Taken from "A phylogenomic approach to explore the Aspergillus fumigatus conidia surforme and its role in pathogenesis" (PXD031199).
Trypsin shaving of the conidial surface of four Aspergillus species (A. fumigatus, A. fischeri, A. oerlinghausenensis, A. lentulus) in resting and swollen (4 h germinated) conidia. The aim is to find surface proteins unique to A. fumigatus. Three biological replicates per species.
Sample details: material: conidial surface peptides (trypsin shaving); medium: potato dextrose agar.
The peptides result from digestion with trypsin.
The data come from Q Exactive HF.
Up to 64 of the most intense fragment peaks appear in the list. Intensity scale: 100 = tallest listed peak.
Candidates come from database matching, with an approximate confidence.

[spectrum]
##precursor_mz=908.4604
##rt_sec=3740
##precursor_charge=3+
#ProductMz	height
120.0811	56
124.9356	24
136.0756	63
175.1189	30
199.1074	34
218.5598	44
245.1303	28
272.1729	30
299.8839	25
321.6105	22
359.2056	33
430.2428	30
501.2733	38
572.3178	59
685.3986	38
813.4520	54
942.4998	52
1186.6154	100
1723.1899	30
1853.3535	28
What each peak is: 175.1189 y1; 272.1729 y2; 359.2056 y3; 430.2428 y4; 501.2733 y5; 572.3178 y6; 685.3986 y7; 813.4520 y8; 942.4998 y9; 1186.6154 y11; 199.1074 int(TP); 245.1303 int(PF); 120.0811 Imm-F; 136.0756 Imm-Y
Candidates: {"STPTPKEGIFTYTNPFEQLAAASPR": "90%"}
PTMs: none | Explained intensity: 79% | Precursor neutral mass: 2722.359 Da | Order taken from the database: S1-N14, P15-F16